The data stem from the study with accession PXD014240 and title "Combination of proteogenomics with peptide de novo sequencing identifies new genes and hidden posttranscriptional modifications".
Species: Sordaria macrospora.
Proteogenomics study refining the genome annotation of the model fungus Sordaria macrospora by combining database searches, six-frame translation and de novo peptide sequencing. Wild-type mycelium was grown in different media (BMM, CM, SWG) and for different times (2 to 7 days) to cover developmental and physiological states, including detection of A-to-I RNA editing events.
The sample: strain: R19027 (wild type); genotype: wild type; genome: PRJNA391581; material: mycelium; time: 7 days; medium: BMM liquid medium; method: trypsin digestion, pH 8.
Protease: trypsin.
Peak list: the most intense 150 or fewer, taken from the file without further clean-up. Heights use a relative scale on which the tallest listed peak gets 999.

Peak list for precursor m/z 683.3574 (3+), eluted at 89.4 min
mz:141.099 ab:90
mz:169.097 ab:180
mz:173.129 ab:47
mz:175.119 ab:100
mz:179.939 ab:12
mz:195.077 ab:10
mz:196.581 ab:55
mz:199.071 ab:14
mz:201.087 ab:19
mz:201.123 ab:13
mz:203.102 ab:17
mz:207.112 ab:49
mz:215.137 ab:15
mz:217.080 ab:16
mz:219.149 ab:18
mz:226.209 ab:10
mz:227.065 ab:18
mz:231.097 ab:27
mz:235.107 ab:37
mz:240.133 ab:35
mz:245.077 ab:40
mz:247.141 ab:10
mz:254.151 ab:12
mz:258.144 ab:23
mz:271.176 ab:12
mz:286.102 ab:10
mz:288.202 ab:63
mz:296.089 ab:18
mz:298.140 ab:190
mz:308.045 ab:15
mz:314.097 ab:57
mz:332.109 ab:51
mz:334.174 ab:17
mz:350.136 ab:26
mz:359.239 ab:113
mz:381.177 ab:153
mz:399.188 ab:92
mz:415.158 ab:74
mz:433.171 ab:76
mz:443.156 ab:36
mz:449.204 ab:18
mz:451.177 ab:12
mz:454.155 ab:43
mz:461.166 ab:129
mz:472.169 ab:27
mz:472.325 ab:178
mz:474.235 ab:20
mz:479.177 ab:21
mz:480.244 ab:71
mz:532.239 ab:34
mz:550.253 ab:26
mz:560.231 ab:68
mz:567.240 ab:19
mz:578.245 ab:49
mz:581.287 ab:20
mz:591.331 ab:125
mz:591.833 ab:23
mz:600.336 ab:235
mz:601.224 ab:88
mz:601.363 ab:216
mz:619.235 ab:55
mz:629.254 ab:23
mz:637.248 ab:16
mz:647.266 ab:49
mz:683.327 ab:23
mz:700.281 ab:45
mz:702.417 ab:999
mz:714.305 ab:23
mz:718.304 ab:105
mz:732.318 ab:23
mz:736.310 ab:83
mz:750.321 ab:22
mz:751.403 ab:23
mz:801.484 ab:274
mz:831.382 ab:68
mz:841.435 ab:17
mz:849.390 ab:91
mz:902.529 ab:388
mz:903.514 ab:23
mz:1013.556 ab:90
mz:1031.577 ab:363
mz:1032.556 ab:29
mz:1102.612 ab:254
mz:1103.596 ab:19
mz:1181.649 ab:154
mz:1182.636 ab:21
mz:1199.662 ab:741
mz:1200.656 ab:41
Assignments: 175.119: y(1) +R | 288.202: y(2) +L | 359.239: y(3) +A | 472.325: y(4) +I | 601.363: y(5) +E | 702.417: y(6) +T | 801.484: y(7) +V | 902.529: y(8) +T | 1031.577: y(9) +E | 1102.612: y(10) +A | 1199.662: y(11) +P | 600.336: y(11)++ | 245.077: b(2) +ED | 332.109: b(3) +S | 479.177: b(4) +F | 578.245: b(5) +V | 736.310: b(7) +SA | 849.390: b(8) +I | 271.176: y(2)-NH3 | 1013.556: y(9)-H2O | 1181.649: y(11)-H2O | 1182.636: y(11)-NH3 | 591.331: y(11)-H2O++ | 227.065: b(2)-H2O | 314.097: b(3)-H2O | 461.166: b(4)-H2O | 560.231: b(5)-H2O | 647.266: b(6)-H2O | 718.304: b(7)-H2O | 831.382: b(8)-H2O | 217.080: a(2) | 550.253: a(5) | 169.097: internal PA | 173.129: internal TV-CO | 201.087: internal AE | 201.123: internal TV | 203.102: internal ET-CO | 207.112: internal SF-CO | 231.097: internal ET | 235.107: internal SF | 240.133: internal VSA-H2O | 258.144: internal VSA | 298.140: internal PAE | 334.174: internal SFV | 350.136: internal DSF | 399.188: internal PAET | 449.204: internal DSFV | 591.833: y(11)-H2O++ isotope | 1200.656: y(11) isotope
Likeliest peptide: EDSFVSAIPAETVTEIALR, 99%
Mods: none
Elemental formula: C90H146N22O32
Precursor mass error: +1.5 ppm
Matched intensity: 82%
Bond coverage: 16 of 18
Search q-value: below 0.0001
Measured neutral mass: 2047.050 Da
Order not fixed by the main ion series: E1-D2, S6-A7